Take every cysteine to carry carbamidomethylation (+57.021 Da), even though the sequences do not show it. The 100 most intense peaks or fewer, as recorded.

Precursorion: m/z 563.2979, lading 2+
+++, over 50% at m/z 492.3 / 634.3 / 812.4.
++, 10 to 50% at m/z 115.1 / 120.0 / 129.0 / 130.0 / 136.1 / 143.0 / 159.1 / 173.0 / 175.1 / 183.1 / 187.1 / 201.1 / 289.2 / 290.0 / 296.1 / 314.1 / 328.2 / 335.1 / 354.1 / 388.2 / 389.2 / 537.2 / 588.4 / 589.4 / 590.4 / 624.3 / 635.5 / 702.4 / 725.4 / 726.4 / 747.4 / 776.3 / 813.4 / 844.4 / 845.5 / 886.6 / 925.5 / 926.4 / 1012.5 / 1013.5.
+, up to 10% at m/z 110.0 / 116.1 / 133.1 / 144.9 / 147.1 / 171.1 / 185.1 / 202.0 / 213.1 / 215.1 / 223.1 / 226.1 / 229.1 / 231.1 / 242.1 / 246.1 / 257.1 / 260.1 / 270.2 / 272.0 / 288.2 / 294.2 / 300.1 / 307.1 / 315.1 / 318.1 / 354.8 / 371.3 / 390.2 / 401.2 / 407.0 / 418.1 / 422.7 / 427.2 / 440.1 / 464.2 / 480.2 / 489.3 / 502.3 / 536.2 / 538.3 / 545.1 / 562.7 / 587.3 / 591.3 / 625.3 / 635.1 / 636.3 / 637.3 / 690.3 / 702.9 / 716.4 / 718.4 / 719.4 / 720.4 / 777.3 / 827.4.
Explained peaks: y8+ at 812.4; y7+ at 725.4; b2+ at 201.1; y6+ at 624.3; y8+ isotope at 813.4; y10+ at 1012.5; a2+ at 173.0; y9+ at 925.5; y5+ at 537.2; b6+ at 589.4; b2-H2O+ at 183.1; y9+ isotope at 926.4; y10+ isotope at 1013.5; y7+ isotope at 726.4; Imm-F at 120.0; b6+ isotope at 590.4; y1-H2O+ at 171.1; y6+ isotope at 625.3; b5+ at 502.3; b4+ at 401.2; y4+ at 480.2; y2-H2O+ at 318.1; y5+ isotope at 538.3
Best hit: ISISTSGGSFR[+14.0157] - 0.50
Neutral mass: 1124.581 Da

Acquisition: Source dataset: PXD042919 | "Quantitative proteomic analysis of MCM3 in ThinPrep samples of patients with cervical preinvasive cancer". The specimen is from Homo sapiens. Pilot clinical proteomics study testing whether proteins measured in residual ThinPrep cervical cytology samples (notably MCM3 and EVPL) can discriminate women with no lesion (NILM), ASC-US and low-grade lesion or worse (≥LSIL). These runs are the label-free DDA shotgun analyses of individual patient ThinPrep samples, measured in monthly batches on two Orbitrap instruments; targeted PRM was used for quantification. Sample conditions: material: cervical cytology cells (ThinPrep liquid-based sample); method: Orbitrap Fusion, DDA. The digestion used trypsin. Fragment tolerance: 0.5 m/z.